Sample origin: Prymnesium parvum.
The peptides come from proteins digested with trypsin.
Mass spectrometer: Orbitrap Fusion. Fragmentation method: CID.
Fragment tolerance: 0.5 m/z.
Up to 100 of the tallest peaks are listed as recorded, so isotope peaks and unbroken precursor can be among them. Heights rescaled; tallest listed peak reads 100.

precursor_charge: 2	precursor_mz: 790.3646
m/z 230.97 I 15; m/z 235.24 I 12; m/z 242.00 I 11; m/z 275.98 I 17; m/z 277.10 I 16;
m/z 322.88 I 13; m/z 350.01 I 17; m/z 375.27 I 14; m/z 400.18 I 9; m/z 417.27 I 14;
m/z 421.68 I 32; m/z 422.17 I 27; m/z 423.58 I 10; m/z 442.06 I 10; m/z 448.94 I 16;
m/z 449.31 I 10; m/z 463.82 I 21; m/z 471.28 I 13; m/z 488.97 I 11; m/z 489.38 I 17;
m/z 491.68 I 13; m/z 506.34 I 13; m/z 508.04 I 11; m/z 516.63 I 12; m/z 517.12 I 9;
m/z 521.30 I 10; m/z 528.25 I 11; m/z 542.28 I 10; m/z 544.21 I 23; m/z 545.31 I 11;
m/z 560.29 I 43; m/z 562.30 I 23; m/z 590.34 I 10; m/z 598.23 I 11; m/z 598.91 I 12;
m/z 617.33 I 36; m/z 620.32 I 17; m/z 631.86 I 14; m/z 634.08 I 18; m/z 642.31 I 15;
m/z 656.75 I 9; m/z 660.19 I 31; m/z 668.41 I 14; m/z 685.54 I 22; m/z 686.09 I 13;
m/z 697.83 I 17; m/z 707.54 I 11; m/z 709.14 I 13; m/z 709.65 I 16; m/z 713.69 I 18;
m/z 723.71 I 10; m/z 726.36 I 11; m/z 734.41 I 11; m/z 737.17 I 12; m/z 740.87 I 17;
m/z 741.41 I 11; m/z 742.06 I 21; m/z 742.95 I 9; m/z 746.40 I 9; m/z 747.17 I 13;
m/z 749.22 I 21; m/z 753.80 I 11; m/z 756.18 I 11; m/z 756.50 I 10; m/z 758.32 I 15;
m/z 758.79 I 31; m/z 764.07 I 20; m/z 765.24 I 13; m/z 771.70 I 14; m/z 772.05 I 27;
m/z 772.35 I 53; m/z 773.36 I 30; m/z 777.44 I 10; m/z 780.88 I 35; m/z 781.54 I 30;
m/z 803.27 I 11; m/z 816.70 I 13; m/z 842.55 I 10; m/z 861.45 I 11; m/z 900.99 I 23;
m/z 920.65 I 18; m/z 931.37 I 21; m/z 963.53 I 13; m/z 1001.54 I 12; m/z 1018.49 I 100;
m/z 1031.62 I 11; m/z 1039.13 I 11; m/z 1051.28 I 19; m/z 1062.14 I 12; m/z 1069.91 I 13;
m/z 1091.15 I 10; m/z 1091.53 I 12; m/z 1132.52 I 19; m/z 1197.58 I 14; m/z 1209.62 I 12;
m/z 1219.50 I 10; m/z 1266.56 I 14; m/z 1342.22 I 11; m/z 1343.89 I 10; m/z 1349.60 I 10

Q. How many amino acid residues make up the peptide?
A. 14 residues in total.

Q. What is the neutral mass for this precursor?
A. Taking the proton mass 1.00728 off the m/z and then multiplying by 2 gives 1578.715 Da.

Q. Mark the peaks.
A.
m/z 489.38: y4+
m/z 617.33: y5+ +Q
m/z 931.37: y8+ +DAQ
m/z 1018.49: y9+ +S
m/z 562.30: b5+
m/z 963.53: b9+
m/z 1091.53: b10+ +Q
m/z 1219.50: b11+ +Q
m/z 471.28: y4-H2O+
m/z 544.21: b5-H2O+
m/z 746.40: b7-H2O+
m/z 780.88: parent-H2O++
m/z 545.31: b5-H2O+ isotope

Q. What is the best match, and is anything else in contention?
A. YLADVSDAQQQDAR
Confidence: 0.99
Other candidates: none found